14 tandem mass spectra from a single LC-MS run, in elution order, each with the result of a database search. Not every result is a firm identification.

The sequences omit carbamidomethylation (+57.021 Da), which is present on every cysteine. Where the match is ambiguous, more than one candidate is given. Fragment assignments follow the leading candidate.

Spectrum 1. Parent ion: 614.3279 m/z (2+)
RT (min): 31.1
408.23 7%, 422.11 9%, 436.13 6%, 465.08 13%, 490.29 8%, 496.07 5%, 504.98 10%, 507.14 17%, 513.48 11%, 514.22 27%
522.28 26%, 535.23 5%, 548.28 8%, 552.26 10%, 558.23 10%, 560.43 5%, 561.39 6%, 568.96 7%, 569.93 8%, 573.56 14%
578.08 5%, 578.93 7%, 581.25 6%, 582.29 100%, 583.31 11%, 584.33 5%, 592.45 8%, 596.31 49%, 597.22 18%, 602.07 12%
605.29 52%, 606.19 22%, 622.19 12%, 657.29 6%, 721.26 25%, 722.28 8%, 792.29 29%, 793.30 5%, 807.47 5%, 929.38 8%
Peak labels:
y(4) 422.11
y(5) +L 535.23
y(6) +S 622.19
y(7) +V 721.26
y(8) +A 792.29
y(9) +H 929.38
y(9)++ 465.08
y(10)++ +N 522.28
y(11)++ +L 578.93
b(4) 436.13
b(5) +A 507.14
a(4) 408.23
prec-H2O++ 605.29
y(7) 13C 722.28
y(8) 13C 793.30
Best match: ALNHAVSLGM(ox)AK
Confidence: firm, 99%
Other contenders: none in contention
Modified residues: oxidation on M10
Theoretical neutral mass: 1226.6441 Da
Error: -2.4 ppm
Intensity explained: 38%
Source protein: 7-cyano-7-deazaguanine synthase (queC, P77756)
Stretches of unproven order: G9-K12

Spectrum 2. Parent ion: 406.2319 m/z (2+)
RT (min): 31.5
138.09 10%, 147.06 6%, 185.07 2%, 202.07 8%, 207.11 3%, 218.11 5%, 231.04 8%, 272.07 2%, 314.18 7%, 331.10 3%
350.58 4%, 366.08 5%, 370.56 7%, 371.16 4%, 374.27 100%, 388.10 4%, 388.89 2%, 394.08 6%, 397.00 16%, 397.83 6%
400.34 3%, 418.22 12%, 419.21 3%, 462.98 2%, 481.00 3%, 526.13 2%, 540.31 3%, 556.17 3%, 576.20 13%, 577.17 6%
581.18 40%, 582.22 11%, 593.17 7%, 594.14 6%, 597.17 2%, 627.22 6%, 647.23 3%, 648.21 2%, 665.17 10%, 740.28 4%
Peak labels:
y(2) +PR 272.07
y(4) +FH 556.17
y(5) +A 627.22
y(6) +L 740.28
b(2) +AL 185.07
b(5) +AFH 540.31
prec-H2O++ 397.00
Best match: ALAFHPR
Confidence: good, 90%
Other contenders: none in contention
Modified residues: none
Theoretical neutral mass: 810.4501 Da
Error: -1.0 ppm
Intensity explained: 11%
Source protein: DNA polymerase III subunit tau (dnaX, P06710)
Stretches of unproven order: F4-H5, P6-R7

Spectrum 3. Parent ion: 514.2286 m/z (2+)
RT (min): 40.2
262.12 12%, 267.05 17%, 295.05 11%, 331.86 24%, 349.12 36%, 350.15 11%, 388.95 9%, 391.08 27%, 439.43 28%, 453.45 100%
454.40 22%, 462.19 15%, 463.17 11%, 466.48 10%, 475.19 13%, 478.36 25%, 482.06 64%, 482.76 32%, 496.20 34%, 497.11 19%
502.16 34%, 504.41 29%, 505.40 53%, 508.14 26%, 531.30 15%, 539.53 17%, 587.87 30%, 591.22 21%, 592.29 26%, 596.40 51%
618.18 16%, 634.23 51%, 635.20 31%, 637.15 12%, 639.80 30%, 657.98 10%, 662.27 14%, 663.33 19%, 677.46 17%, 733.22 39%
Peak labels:
y(3) +TDR 391.08
y(5) +NL 618.18
y(6) +D 733.22
b(2) +M(ox)F 295.05
b(5) +DNL 637.15
a(2) 267.05
prec-H2O++ 505.40
Best match: M(ox)FDNLTDR
Confidence: good, 90%
Other contenders: none in contention
Modified residues: oxidation on M1
Theoretical neutral mass: 1026.4440 Da
Error: -1.4 ppm
Intensity explained: 16%
Source protein: Signal recognition particle protein (ffh, P0AGD9)
Stretches of unproven order: M1-F2, N4-L5, T6-R8

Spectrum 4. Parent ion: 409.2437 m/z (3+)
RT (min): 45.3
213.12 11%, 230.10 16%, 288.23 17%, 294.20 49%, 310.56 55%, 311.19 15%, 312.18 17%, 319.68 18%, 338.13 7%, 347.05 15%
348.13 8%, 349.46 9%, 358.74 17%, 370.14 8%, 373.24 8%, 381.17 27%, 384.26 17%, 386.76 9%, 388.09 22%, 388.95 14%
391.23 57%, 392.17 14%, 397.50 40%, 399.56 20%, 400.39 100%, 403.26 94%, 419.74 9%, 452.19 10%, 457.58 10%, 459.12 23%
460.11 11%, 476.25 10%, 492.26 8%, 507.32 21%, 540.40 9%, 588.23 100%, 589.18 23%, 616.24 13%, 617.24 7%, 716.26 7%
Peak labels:
y(3) +IQK 388.09
y(4) +A 459.12
y(4)++ 230.10
y(5) +E 588.23
y(6) +Q 716.26
y(6)++ 358.74
y(8)++ +PT 457.58
y(9)++ +V 507.32
b(2) +VL 213.12
b(3) +V 312.18
b(6)++ +PTQ 319.68
b(7)++ +E 384.26
b(8)++ +A 419.74
b(9)++ +I 476.25
b(10)++ +Q 540.40
y(3)-H2O 370.14
b(4)-H2O 391.23
b(6)-H2O++ 310.56
b(3)-H2O or y(5)++ 294.20
prec-H2O+++ 403.26
b(4)-H2O 13C 392.17
y(5) 13C 589.18
Best match: VLVPTQEAIQK
Confidence: firm, 99%
Other contenders: none in contention
Modified residues: none
Theoretical neutral mass: 1224.7078 Da
Error: +1.2 ppm
Intensity explained: 64%
Source protein: Isocitrate lyase (aceA, P0A9G6)
Stretches of unproven order: V1-L2, P4-T5

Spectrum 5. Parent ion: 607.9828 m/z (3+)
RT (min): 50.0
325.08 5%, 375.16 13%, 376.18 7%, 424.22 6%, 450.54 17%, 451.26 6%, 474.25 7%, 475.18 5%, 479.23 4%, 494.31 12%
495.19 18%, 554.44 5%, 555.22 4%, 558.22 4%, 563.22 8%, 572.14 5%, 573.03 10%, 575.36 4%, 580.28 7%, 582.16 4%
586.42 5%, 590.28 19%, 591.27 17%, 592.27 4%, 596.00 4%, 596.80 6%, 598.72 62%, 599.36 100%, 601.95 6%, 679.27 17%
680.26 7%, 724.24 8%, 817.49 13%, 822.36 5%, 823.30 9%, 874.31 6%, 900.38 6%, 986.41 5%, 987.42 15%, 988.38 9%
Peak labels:
y(6) 679.27
y(11)++ 596.80
y(15)++ 817.49
y(5)-NH3 575.36
b(11)-H2O++ 563.22
y(6) 13C 680.26
Best match: STANQKPTESVSLNAFK
Confidence: good, 90%
Other contenders: none in contention
Modified residues: none
Theoretical neutral mass: 1820.9268 Da
Error: -0.1 ppm
Intensity explained: 12%
Source protein: Dipeptide and tripeptide permease A (dtpA, Q8X651)
Stretches of unproven order: S1-T2, A3-K6, P7-V11, S12-K17

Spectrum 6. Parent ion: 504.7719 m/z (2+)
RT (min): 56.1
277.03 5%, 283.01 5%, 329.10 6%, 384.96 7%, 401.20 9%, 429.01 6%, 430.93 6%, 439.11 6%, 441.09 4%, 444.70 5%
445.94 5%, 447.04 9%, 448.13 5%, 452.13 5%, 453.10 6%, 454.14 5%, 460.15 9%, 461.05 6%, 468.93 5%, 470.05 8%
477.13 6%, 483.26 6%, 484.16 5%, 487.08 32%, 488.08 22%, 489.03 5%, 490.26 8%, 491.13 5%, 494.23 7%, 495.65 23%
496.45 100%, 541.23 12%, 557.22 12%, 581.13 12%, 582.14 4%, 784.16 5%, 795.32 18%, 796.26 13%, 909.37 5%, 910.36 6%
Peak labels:
y(4) 494.23
y(5) +S 581.13
y(7) +DV 795.32
y(8) +N 909.37
y(4)-NH3 477.13
prec-H2O++ 495.65
y(5) 13C 582.14
Best match: VNDVSFSLK
Confidence: firm, 99%
Other contenders: none in contention
Modified residues: none
Theoretical neutral mass: 1007.5288 Da
Error: +0.5 ppm
Intensity explained: 18%
Source protein: Xylose import ATP-binding protein XylG (xylG, Q8XDM1)
Stretches of unproven order: D3-V4, F6-K9

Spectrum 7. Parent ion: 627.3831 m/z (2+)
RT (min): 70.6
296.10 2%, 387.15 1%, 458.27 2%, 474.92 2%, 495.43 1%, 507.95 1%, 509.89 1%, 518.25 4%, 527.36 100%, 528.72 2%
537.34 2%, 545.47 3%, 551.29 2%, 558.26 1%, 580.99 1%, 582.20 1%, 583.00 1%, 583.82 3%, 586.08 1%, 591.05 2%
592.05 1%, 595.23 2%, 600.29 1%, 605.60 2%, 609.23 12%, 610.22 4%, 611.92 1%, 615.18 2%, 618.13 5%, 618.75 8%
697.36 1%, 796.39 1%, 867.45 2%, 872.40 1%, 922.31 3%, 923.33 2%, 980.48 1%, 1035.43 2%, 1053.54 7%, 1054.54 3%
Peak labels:
y(4) 458.27
y(10) 1053.54
y(10)++ 527.36
y(10)-H2O 1035.43
y(10)-H2O++ 518.25
y(10) 13C 1054.54
Best match: TVPASQIVAIVR
Confidence: good, 95%
Other contenders: none in contention
Modified residues: none
Theoretical neutral mass: 1252.7503 Da
Error: +1.1 ppm
Intensity explained: 60%
Source protein: Quinone oxidoreductase 2 (qorB, P39315)
Stretches of unproven order: T1-V2, P3-V8, A9-R12

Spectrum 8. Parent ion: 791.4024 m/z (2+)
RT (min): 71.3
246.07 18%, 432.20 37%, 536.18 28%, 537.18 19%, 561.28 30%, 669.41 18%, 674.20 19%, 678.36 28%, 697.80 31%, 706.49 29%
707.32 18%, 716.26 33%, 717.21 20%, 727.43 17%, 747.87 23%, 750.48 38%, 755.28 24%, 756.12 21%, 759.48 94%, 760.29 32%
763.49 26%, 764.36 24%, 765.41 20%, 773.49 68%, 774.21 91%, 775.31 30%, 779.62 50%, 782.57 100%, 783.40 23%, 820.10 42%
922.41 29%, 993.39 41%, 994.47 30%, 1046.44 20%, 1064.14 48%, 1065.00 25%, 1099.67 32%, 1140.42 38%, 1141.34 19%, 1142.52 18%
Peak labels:
y(2) +AR 246.07
y(4) +SV 432.20
y(6) +LE 674.20
y(8) +M(ox)T 922.41
y(9) +A 993.39
y(10) +M(ox) 1140.42
y(13)++ +GTL 706.49
y(5) or a(6) 561.28
prec-H2O++ 782.57
y(9) 13C 994.47
y(10) 13C 1141.34
Best match: GLGTLM(ox)AM(ox)TLESVAR
Confidence: firm, 99%
Other contenders: none in contention
Modified residues: oxidation on M6 and oxidation on M8
Theoretical neutral mass: 1580.7902 Da
Error: +0.0 ppm
Intensity explained: 29%
Stretches of unproven order: G1-L2, G3-L5, M8-T9, L10-E11, S12-V13, A14-R15

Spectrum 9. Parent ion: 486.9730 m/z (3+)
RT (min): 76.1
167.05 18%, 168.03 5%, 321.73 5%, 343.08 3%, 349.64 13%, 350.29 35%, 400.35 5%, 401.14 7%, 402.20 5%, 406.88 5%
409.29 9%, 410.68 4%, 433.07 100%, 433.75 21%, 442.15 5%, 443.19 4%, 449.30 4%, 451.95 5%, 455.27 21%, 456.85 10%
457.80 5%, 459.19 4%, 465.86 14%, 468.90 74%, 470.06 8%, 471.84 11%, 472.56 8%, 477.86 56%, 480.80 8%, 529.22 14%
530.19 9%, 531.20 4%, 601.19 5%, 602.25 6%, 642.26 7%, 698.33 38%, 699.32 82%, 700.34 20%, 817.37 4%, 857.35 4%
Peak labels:
y(3) +PVK 343.08
y(4) +V 442.15
y(5) +S 529.22
y(6) +L 642.26
y(6)++ 321.73
b(3) +IVH 350.29
b(8) 817.37
b(8)++ 409.29
b(9)++ +L 465.86
b(9)-H2O++ 456.85
Best match: IVHLGPSLLSVPVK
Confidence: good, 90%
Other contenders: none in contention
Modified residues: none
Theoretical neutral mass: 1457.8970 Da
Error: +0.1 ppm
Intensity explained: 16%
Source protein: Ubiquinone biosynthesis accessory factor UbiT (ubiT, P64601)
Stretches of unproven order: I1-H3, L4-L8, P12-K14

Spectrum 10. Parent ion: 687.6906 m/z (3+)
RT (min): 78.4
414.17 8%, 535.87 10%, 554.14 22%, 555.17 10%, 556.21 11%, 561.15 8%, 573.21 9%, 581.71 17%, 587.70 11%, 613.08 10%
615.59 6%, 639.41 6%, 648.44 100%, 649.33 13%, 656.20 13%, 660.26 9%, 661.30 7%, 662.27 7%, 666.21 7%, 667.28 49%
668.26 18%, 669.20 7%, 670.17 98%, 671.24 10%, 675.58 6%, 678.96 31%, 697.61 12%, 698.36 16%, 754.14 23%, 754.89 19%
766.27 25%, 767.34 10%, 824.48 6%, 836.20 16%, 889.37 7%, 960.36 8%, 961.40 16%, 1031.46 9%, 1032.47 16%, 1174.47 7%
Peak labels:
y(4) 554.14
y(5) +I 667.28
y(6) +V 766.27
y(15)++ 824.48
b(4) 414.17
b(6) +AA 556.21
b(12)++ 613.08
b(13)++ +A 648.44
b(14)++ +V 698.36
b(15)++ +I 754.14
b(16)++ +Y 836.20
b(7)-H2O 666.21
b(13)-H2O++ 639.41
a(7) 656.20
y(4) 13C 555.17
y(5) 13C 668.26
y(6) 13C 767.34
Best match: GVAWAAQQLGQNAVIYM(ox)PK
Confidence: good, 90%
Other contenders: none in contention
Modified residues: oxidation on M17
Theoretical neutral mass: 2060.0513 Da
Error: -0.7 ppm
Intensity explained: 50%
Source protein: Diaminopropionate ammonia-lyase (ygeX, P66901)
Stretches of unproven order: G1-W4, Q7-N12, M17-K19

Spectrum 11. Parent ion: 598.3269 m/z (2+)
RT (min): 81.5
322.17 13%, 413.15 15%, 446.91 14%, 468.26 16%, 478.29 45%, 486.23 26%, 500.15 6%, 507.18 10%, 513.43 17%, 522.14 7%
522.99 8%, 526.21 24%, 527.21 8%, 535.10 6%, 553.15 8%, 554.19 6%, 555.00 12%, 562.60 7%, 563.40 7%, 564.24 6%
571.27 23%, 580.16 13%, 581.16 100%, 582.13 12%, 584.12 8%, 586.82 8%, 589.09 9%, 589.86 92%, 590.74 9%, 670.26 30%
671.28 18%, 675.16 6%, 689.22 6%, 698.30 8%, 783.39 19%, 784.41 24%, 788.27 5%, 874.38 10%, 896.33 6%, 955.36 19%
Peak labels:
y(2) +FR 322.17
y(4) +NA 507.18
y(5) +Y 670.26
y(6) +L 783.39
y(7) +I 896.33
y(8)++ +E 513.43
b(4) 413.15
b(5) +L 526.21
b(6) +Y 689.22
b(8) +NA 874.38
prec-H2O++ 589.09
b(5) 13C 527.21
Best match: AVEILYNAFR
Confidence: firm, 99%
Other contenders: none in contention
Modified residues: none
Theoretical neutral mass: 1194.6397 Da
Error: -0.4 ppm
Intensity explained: 24%
Source protein: Single-stranded-DNA-specific exonuclease RecJ (recJ, P21893)
Stretches of unproven order: A1-V2, N7-A8, F9-R10

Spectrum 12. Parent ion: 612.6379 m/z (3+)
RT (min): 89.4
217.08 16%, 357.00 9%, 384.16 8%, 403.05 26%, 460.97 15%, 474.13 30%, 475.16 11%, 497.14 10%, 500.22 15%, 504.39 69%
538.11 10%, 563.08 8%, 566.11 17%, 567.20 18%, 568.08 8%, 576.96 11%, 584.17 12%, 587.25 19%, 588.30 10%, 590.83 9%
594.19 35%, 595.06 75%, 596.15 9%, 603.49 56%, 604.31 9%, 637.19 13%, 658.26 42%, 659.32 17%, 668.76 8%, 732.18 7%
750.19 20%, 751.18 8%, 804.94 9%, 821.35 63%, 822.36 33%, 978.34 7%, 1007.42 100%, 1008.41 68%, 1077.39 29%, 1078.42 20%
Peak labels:
y(4) 403.05
y(5) +P 500.22
b(4) 357.00
b(5) +F 504.39
b(10)++ 576.96
b(12)++ +AI 668.76
b(11)-H2O++ 603.49
Best match: EGGIFWM(ox)DSLAIPANAK
Confidence: good, 90%
Other contenders: none in contention
Modified residues: oxidation on M7
Theoretical neutral mass: 1834.8924 Da
Error: -0.3 ppm
Intensity explained: 20%
Source protein: Spermidine/putrescine-binding periplasmic protein (potD, P0AFK9)
Stretches of unproven order: E1-I4, W6-L10, A11-I12, A14-K17

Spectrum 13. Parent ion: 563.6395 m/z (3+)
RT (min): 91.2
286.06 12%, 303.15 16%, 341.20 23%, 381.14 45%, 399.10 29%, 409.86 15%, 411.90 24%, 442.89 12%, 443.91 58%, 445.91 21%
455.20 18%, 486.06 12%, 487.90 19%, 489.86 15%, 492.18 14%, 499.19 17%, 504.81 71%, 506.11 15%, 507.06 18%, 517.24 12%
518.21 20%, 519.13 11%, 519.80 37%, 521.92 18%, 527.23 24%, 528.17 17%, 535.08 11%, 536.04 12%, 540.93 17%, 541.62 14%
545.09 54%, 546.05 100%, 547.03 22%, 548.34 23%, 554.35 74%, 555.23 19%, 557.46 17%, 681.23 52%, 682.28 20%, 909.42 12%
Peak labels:
y(5) 681.23
b(9) 909.42
b(9)++ 455.20
b(10)++ +V 504.81
y(5) 13C 682.28
Best match: TLQPGLSLVVPFM(ox)DR
Confidence: tentative, 60%
Other contenders: another sequence or form (tentative, 40%)

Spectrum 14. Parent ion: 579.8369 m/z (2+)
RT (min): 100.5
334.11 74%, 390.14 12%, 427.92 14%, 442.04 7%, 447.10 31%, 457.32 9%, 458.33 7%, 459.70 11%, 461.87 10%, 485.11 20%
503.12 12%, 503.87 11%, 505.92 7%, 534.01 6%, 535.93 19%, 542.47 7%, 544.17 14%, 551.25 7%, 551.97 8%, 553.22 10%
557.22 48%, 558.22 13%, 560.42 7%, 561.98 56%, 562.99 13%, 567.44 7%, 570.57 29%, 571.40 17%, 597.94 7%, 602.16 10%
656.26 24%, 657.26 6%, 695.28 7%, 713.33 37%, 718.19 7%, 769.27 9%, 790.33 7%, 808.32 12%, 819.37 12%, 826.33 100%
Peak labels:
y(4) 557.22
y(5) +V 656.26
y(6) +I 769.27
b(3) +ELF 390.14
b(4) +I 503.12
b(5) +V 602.16
b(4)-H2O 485.11
prec-H2O++ 570.57
y(4) 13C 558.22
y(5) 13C 657.26
Best match: ELFIVPVWR
Confidence: firm, 98%
Other contenders: none in contention
Modified residues: none
Theoretical neutral mass: 1157.6597 Da
Error: -0.4 ppm
Intensity explained: 25%
Source protein: Probable Ni/Fe-hydrogenase 1 B-type cytochrome subunit (hyaC, P0AAM2)
Stretches of unproven order: E1-F3, P6-R9

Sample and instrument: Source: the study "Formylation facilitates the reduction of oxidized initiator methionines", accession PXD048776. The biological source of the sample is Escherichia coli. Sample details: method: C18 nanoLC, Orbitrap Fusion Lumos, positive mode, DDA CID. Protein digestion was performed with trypsin. Fragmentation type: CID. The fragment scans are low resolution (about ±0.5 m/z).